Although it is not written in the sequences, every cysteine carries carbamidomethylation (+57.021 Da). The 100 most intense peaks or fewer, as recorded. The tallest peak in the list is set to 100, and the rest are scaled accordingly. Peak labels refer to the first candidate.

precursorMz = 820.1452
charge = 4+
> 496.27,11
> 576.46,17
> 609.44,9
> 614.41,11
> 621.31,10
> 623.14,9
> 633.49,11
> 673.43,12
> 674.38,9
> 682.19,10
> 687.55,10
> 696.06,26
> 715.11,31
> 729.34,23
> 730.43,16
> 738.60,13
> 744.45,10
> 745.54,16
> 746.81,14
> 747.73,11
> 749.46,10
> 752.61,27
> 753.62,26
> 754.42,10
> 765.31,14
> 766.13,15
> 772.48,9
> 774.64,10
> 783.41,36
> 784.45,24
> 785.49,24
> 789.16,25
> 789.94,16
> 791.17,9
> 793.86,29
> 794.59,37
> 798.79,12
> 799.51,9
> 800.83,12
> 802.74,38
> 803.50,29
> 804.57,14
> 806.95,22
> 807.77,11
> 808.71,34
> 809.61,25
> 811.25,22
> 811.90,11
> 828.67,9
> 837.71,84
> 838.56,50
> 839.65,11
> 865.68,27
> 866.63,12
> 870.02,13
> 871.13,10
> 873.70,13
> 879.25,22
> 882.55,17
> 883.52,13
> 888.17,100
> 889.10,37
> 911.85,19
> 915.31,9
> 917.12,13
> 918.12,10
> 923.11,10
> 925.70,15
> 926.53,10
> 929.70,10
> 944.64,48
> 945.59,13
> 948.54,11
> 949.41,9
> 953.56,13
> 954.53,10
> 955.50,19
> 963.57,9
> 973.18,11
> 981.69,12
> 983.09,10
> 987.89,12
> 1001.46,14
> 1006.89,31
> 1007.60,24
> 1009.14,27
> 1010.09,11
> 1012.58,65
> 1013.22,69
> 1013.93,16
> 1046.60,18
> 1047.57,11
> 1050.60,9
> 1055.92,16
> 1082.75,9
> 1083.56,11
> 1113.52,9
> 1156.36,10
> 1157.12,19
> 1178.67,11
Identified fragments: 794.59 = y(7)+; 1178.67 = y(11)+; 715.11 = y(13)++; 808.71 = y(15)++; 837.71 = y(16)++; 888.17 = y(17)++; 944.64 = y(18)++; 1009.14 = y(19)++; 1082.75 = y(20)++; 1012.58 = y(28)+++; 925.70 = b(17)++; 1006.89 = b(18)++; 1050.60 = b(19)++
Rank 1: IEGNDIKTDQFEITGSTYSPDGDLYVGSKK
P(correct): 0.99
Modifications: none | Elemental formula: C143H221N35O53 | Measured neutral mass: 3276.552 Da | Stretches of unproven order: I1-E2, G3-Q10, S16-T17, P20-D23, L24-K30

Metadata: Sample source (organism): Magallana gigas. Recorded for this sample: material: gill mitochondria; extract: phosphoprotein-enriched mitochondrial proteins. Digestion: trypsin. Fragments were measured at unit resolution, so match them within 0.5 m/z.